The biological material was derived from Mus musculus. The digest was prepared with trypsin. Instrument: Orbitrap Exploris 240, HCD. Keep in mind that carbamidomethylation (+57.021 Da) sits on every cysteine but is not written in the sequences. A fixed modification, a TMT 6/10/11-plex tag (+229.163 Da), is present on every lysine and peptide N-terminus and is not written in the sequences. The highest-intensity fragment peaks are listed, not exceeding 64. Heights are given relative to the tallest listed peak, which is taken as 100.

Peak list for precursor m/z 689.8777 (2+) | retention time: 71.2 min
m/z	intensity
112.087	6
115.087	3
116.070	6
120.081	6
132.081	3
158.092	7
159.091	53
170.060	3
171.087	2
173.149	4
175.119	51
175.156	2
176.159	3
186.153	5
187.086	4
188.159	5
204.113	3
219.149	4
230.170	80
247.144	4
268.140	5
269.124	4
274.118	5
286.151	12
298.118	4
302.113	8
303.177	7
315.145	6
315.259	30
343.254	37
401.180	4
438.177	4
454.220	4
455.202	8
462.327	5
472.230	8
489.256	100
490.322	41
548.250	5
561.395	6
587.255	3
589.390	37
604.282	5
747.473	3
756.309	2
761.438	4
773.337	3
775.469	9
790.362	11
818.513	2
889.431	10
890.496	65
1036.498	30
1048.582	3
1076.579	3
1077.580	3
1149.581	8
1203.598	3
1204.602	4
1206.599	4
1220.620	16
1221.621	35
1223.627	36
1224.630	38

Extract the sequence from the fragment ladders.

For the precursor at m/z 689.8777 in charge state 2+, the neutral mass is 1377.741 Da.

y ions: C-terminus first, starting mass water plus a proton (19.018):
y1 175.119: +156.101 = R
y2 303.177: +128.058 = Q
y3 489.256: +186.079 = W
y4 604.282: +115.026 = D
y5 790.362: +186.080 = W
y6 889.431: +99.069 = V
y7 1036.498: +147.067 = F
Difference between MH+ and the last y ion: 342.25 = L/I with the terminal +229.16

Here is the b series, read from the N-terminus and starting from a proton (1.007):
b1 343.254: +342.247 = L/I with the terminal +229.16
b2 490.322: +147.068 = F
b3 589.390: +99.068 = V
b4 775.469: +186.079 = W
b5 890.496: +115.027 = D
b6 1076.579: +186.083 = W
Step from the final b ion to the whole peptide (MH+ - H2O): 284.16 = a gap that fits Q + R (order open)

Match: IFVWDWQR, calculated mass 1377.740 Da. The steps do not tell L from I, so the letters chosen there are not shown by the ladders.

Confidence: 99%
Annotation:
m/z 112.087: imm(R-NH3)
m/z 120.081: imm(F)
m/z 158.092: y1-NH3
m/z 159.091: imm(W)
m/z 175.119: y1
m/z 219.149: int(FV-CO)
m/z 230.170: whole tag
m/z 247.144: int(FV)
m/z 274.118: int(WD-CO)
m/z 286.151: y2-NH3
m/z 302.113: int(WD)
m/z 303.177: y2
m/z 315.145: int(WQ)
m/z 315.259: a1
m/z 343.254: b1
m/z 401.180: int(VWD)
m/z 462.327: a2
m/z 472.230: y3-NH3
m/z 489.256: y3
m/z 490.322: b2
m/z 548.250: int(FVWD)
m/z 561.395: a3
m/z 587.255: y4-NH3
m/z 589.390: b3
m/z 604.282: y4
m/z 747.473: a4
m/z 773.337: y5-NH3
m/z 775.469: b4
m/z 790.362: y5
m/z 889.431: y6
m/z 890.496: b5
m/z 1036.498: y7
m/z 1048.582: a6
m/z 1076.579: b6
m/z 1077.580: b6+i